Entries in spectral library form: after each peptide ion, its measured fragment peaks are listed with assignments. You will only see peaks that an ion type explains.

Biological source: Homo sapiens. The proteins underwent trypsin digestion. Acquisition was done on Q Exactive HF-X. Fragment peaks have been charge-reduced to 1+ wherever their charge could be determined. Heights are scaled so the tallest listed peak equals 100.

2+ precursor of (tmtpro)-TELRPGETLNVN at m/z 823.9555
(214.119, 9) y2-H2O
(232.129, 6) y2
(284.124, 10) internal PGE
(305.214, 7) whole tag
(385.172, 9) internal PGET
(406.262, 6) b1
(535.305, 16) b2
(612.299, 5) internal PGETLN
(648.393, 6) b3
(787.464, 36) b4-NH3
(804.490, 6) b4
(826.395, 7) y8-NH3
(843.421, 9) y8
(1059.613, 6) a7
(1070.581, 5) b7-NH3
(1087.608, 11) b7
(1095.580, 15) y10-NH3
(1112.607, 28) y10
(1160.659, 6) a8
(1171.628, 9) b8-NH3
(1188.656, 13) b8
(1241.649, 6) y11
(1273.744, 18) a9
(1301.739, 14) b9
(1387.788, 22) a10
(1415.782, 100) b10
(1486.855, 22) a11
(1514.851, 16) b11
(1646.905, 96) p
Certainty: 99%

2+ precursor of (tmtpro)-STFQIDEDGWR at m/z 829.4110
(120.081, 5) Imm-F
(158.093, 9) y1-NH3
(159.092, 13) Imm-W
(175.119, 40) y1
(244.108, 8) internal GW
(305.214, 22) whole tag
(344.172, 3) y2-NH3
(392.247, 6) b1
(401.193, 3) y3-NH3
(418.220, 100) y3
(493.295, 6) b2
(533.247, 9) y4
(612.369, 4) a3
(640.363, 6) b3
(644.281, 4) y5-H2O
(662.290, 37) y5
(768.422, 13) b4
(777.319, 3) y6
(881.509, 5) b5
(890.401, 3) y7
(996.536, 7) b6
(1125.572, 3) b7
(1165.526, 4) y9
(1222.602, 5) b8-H2O
(1240.607, 6) b8
(1266.576, 4) y10
(1657.810, 30) p
Certainty: 99%

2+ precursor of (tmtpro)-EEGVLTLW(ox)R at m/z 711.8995
(112.087, 16) Imm-R-NH3
(158.093, 20) y1-NH3
(175.119, 92) y1
(286.140, 7) internal EGV
(305.215, 17) whole tag
(359.183, 11) y2-H2O
(360.167, 37) y2-NH3
(371.230, 6) internal GVLT
(377.194, 20) y2
(406.263, 7) a1
(434.258, 22) b1
(473.251, 12) y3-NH3
(490.277, 14) y3
(563.301, 11) b2
(591.326, 17) y4
(620.323, 33) b3
(691.396, 16) a4
(704.411, 13) y5
(719.391, 65) b4
(832.476, 35) b5
(860.501, 65) y7
(915.514, 20) b6-H2O
(933.523, 24) b6
(971.534, 6) y8-H2O
(989.543, 41) y8
(1422.794, 100) p
Certainty: 90%

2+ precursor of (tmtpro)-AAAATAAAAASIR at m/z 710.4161
(112.087, 3) Imm-R-NH3
(158.093, 7) y1-NH3
(175.119, 60) y1
(271.177, 3) y2-NH3
(288.203, 4) y2
(305.214, 18) whole tag
(348.256, 9) a1
(358.210, 4) y3-NH3
(376.252, 25) b1
(447.289, 10) b2
(518.327, 7) b3
(571.316, 4) y6-NH3
(589.364, 6) b4
(690.412, 4) b5
(701.410, 3) p-H2O²⁺
(730.422, 5) y8
(743.438, 18) b6-H2O
(761.447, 6) b6
(831.471, 6) y9
(832.486, 25) b7
(902.506, 9) y10
(903.524, 12) b8
(973.544, 14) y11
(1044.582, 23) y12
(1114.615, 9) b11-H2O
(1419.825, 100) p
Certainty: 99%